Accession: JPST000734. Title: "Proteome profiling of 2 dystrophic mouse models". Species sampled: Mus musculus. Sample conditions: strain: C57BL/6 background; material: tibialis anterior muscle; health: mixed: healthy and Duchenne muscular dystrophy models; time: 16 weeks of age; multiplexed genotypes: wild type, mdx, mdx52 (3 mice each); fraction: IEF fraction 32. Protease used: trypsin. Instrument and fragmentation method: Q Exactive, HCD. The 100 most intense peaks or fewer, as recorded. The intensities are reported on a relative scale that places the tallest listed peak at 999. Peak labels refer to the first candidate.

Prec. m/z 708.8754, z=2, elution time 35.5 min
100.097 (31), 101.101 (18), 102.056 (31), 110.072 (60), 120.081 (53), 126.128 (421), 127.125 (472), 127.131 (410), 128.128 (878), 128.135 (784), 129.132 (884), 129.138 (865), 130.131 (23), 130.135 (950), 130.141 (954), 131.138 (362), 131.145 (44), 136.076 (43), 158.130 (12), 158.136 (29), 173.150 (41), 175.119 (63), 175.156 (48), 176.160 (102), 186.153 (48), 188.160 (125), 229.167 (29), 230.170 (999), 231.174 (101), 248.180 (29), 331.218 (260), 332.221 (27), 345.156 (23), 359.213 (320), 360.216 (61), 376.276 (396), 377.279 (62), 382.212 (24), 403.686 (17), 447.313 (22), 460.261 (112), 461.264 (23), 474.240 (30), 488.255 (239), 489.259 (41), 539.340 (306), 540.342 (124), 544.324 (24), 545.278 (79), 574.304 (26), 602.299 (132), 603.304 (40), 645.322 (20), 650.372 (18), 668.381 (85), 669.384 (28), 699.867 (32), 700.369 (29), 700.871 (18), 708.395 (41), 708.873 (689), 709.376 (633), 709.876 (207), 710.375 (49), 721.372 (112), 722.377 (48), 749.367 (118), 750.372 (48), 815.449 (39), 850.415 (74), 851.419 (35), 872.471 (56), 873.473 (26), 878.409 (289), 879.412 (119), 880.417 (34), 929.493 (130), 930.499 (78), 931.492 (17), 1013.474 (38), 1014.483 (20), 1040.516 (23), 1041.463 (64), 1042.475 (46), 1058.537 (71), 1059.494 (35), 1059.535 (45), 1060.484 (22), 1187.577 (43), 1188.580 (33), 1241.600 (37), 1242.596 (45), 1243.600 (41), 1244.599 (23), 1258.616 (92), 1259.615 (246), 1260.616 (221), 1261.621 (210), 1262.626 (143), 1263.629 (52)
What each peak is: y1 +K[TMT6plex] at 376.276, y2 +Y at 539.340, y3 +E at 668.381, y4 +F at 815.449, y5 +G at 872.471, y6 +G at 929.493, y7 +E at 1058.537, b1 +[TMT6plex]-E at 359.213, b2 +E at 488.255, b3 +G at 545.278, b4 +G at 602.299, b5 +F at 749.367, b6 +E at 878.409, b7 +Y at 1041.463, y3-H2O at 650.372, y7-H2O at 1040.516, a1 at 331.218, a2 at 460.261, a4 at 574.304, a5 at 721.372, a6 at 850.415, a7 at 1013.474, parent-H2O++ at 699.867, parent++ at 708.873, E immonium at 102.056, F immonium at 120.081, Y immonium at 136.076, whole tag at 230.170, tag reporter at 126.128, tag reporter at 127.125, tag reporter at 127.131, tag reporter at 128.128, tag reporter at 128.135, tag reporter at 129.132, tag reporter at 129.138, tag reporter at 130.131, tag reporter at 130.135, tag reporter at 130.141, tag reporter at 131.138, tag reporter at 131.145, whole tag isotope at 231.174, a1 isotope at 332.221, b1 isotope at 360.216, y1 isotope at 377.279, a2 isotope at 461.264, b2 isotope at 489.259, y2 isotope at 540.342, b4 isotope at 603.304, y3 isotope at 669.384, parent-H2O++ isotope at 700.369, parent-H2O++ 2nd isotope at 700.871, parent++ isotope at 709.376, parent++ 2nd isotope at 709.876, parent++ 3rd isotope at 710.375, a5 isotope at 722.377, b5 isotope at 750.372, a6 isotope at 851.419, y5 isotope at 873.473, b6 isotope at 879.412, b6 2nd isotope at 880.417, y6 isotope at 930.499, a7 isotope at 1014.483, b7 isotope at 1042.475, y7 isotope at 1059.535
Shortlist:
1) [TMT6plex]-EEGGFEYK[TMT6plex] - 0.99
Elemental formula: C59[13C]8H99N11[15N]2O20
Calculated mass: 1415.7338 Da
Error: +1.7 ppm
Explained intensity: 87%
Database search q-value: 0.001
Organism: Mus musculus